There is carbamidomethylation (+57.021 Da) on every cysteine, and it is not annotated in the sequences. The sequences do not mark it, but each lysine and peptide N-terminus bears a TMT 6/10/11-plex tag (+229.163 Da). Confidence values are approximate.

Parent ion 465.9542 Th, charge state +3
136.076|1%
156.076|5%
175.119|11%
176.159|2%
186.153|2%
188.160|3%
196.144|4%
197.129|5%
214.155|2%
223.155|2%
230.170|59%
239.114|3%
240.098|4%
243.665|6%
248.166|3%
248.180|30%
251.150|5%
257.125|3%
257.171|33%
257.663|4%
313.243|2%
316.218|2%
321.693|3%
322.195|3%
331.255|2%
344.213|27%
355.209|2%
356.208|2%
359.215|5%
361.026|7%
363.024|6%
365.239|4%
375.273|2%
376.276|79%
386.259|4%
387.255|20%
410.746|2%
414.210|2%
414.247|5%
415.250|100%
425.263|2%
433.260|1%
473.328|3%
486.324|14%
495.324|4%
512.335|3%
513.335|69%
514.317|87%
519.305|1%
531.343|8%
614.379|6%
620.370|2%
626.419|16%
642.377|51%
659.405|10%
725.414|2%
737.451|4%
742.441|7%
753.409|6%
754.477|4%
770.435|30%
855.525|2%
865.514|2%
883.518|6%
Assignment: NAVQQLHK
Confidence in the match: 0.99
Chemical formula: C56[13C]8H108N16[15N]2O16
Calculated mass: 1394.8400 Da
Precursor error: +0.6 ppm
Matched intensity: 80%
Backbone bonds with an ion: 7 of 7
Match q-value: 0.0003
Assigned peaks: 223.155 int LH-CO | 230.170 whole tag | 251.150 int LH | 257.125 int QQ | 257.171 y2(2+) | 316.218 a1 | 344.213 b1 | 376.276 y1 | 387.255 a2 | 415.250 b2 | 433.260 y5-NH3(2+) | 486.324 a3 | 495.324 y2-H2O | 513.335 y2 | 514.317 b3 | 614.379 a4 | 626.419 y3 | 642.377 b4 | 737.451 y4-NH3 | 742.441 a5 | 753.409 b5-NH3 | 754.477 y4 | 770.435 b5 | 855.525 a6 | 865.514 b6-H2O | 883.518 b6

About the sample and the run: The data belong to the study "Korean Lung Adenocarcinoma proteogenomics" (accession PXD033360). Source species: Homo sapiens. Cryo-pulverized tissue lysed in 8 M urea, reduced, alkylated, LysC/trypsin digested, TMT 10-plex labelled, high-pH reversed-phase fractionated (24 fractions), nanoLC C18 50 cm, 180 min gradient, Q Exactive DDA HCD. Experimental condition: material: lung tissue; clinical group: never-smoker lung adenocarcinoma without EGFR or ALK alteration; extract: tryptic peptides, high-pH reversed-phase fraction, global proteome; fraction: 5. Proteolytic enzyme: trypsin. Fragmentation was carried out by HCD, with Q Exactive as the instrument.